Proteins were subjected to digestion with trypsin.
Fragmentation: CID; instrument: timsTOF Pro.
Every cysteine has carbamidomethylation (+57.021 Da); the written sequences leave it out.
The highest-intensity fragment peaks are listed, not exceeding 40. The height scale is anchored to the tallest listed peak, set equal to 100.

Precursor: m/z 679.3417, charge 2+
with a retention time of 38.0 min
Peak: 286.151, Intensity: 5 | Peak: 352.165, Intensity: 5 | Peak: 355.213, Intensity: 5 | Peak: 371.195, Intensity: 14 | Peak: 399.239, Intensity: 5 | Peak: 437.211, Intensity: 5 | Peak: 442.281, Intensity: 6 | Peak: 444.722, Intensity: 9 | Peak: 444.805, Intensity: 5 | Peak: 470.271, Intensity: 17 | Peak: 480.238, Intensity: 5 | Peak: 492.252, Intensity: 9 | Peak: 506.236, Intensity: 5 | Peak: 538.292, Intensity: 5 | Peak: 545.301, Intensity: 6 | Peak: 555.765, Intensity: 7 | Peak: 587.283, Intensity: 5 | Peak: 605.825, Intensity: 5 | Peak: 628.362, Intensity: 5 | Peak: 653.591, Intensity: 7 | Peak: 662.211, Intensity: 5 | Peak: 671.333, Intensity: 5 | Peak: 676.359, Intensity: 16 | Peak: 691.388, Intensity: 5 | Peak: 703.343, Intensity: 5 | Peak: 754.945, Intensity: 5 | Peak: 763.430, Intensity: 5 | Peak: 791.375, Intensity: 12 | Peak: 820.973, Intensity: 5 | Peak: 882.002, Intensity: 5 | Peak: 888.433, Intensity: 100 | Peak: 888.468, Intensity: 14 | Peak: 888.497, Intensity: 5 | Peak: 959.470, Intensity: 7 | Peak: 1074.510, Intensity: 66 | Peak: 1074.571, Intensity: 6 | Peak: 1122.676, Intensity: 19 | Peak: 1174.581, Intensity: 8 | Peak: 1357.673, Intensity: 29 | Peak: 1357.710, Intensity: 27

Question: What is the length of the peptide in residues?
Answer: A total of 12 residues.

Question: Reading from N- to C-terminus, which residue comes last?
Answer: Q (glutamine).

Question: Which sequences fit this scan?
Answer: ALVDAPDMERIQ [very strong]

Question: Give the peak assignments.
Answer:
- 888.433: y_7
- 1074.510: y_9
- 470.271: b_5
- 676.359: y_5
- 791.375: y_6
- 444.722: y_7^2
- 959.470: y_8
- 545.301: y_4
- 480.238: y_8^2
- 587.283: y_10^2
- 399.239: y_3-17
- 286.151: internal-ER

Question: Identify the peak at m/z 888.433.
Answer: The ion observed at m/z 888.433 is y_7. It represents the last 7 residues (PDMERIQ), charge 1+.

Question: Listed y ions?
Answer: y4, y5, y6, y7, y8, y9 and y10.

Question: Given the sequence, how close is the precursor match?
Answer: Against the calculated m/z of 679.3427, the error is -1.4 ppm.

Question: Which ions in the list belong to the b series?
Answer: b5.